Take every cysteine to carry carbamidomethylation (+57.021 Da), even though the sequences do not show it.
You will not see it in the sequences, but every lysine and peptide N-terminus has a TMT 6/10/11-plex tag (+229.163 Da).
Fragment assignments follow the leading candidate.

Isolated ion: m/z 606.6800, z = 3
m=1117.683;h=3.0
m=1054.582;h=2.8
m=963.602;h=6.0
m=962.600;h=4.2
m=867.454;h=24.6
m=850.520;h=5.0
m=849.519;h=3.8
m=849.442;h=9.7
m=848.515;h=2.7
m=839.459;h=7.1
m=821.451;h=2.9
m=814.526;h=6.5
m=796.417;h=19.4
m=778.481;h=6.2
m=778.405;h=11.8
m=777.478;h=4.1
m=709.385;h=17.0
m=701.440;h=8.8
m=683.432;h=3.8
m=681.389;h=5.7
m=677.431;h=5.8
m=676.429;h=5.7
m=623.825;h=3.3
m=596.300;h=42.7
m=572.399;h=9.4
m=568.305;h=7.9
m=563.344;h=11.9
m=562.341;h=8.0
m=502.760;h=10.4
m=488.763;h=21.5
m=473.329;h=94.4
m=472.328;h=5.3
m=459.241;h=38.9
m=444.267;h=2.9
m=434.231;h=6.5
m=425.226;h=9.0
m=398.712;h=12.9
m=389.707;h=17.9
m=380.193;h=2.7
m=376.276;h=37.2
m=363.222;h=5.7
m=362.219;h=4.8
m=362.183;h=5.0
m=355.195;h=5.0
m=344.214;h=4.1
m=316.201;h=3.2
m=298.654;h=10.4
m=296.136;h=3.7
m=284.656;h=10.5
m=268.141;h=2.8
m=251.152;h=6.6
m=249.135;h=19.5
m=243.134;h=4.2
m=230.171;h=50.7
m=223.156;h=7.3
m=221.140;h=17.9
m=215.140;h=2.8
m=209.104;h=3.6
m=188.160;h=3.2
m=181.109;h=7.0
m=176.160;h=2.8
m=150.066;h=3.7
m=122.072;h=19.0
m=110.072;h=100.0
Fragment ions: 376.276 [y1], 473.329 [y2], 572.399 [y3], 701.440 [y4], 814.526 [y5], 344.214 [b1], 459.241 [b2], 596.300 [b3], 298.654 [b3++], 709.385 [b4], 355.195 [b4++], 796.417 [b5], 398.712 [b5++], 867.454 [b6], 434.231 [b6++], 502.760 [b7++], 623.825 [b9++], 683.432 [y4-H2O], 778.405 [b5-H2O], 389.707 [b5-H2O++], 849.442 [b6-H2O], 425.226 [b6-H2O++], 568.305 [a3], 681.389 [a4], 839.459 [a6], 181.109 [int AH-CO], 209.104 [int AH], 215.140 [int LE-CO], 223.156 [int HI-CO], 243.134 [int LE], 251.152 [int HI], 296.136 [int SAH], 362.183 [int HLE-H2O], 380.193 [int HLE], 110.072 [imm(H)], 230.171 [cleaved tag]
Suggested sequence: NDHISAHLEVPK [strong]
Modifications: only the fixed ones | Formula: C75[13C]8H134N20[15N]2O23 | Monoisotopic mass: 1817.0201 Da | Precursor error: -1.1 ppm | Matched intensity: 76% | Bonds covered: 11 of 11 | Protein: Titin (Ttn, A2ASS6) | Position in protein: 16226-16237 | Species: Mus musculus | Residues the ladder does not order: none

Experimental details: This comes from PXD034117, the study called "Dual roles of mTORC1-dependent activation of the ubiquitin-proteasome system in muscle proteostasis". Biological source: Mus musculus. Experimental condition: material: skeletal muscle. Protease for the digest: trypsin. Instrument | Q Exactive HF.